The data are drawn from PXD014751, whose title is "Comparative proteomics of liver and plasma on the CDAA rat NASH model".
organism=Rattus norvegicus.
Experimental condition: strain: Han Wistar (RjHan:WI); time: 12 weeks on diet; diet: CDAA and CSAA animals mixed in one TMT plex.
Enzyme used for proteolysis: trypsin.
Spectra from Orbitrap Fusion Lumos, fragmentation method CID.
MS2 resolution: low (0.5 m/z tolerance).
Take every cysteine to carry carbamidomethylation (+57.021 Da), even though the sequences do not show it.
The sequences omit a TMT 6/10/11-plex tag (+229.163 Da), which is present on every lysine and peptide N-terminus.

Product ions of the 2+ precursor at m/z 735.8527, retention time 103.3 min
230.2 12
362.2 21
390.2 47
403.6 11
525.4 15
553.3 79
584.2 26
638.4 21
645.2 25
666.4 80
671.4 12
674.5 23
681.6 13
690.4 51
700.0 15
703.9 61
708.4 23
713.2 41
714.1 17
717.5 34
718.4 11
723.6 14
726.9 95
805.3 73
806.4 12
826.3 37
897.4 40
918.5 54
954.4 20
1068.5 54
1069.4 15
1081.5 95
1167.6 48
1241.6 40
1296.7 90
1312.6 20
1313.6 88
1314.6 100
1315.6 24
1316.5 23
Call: CYICAGNVER, 0.99
Mods: only the fixed ones
Chemical formula: C58[13C]4H100N17[15N]O19S2
Error: -3.4 ppm
Bond coverage: 9 of 9
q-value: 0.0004
From protein: Protein transport protein Sec31A (Sec31a, Q9Z2Q1)
Protein positions: 691-700
Termini: one end was not made by the enzyme
Residues whose order the peaks leave open: none
Interpreted peaks:
645.2	y6
805.3	y7
403.6	y7 2+
918.5	y8
1081.5	y9
390.2	b1
553.3	b2
666.4	b3
826.3	b4
897.4	b5
954.4	b6
1068.5	b7
1167.6	b8
1296.7	b9
362.2	a1
525.4	a2
638.4	a3
726.9	p-H2O 2+
806.4	y7 13C
1069.4	b7 13C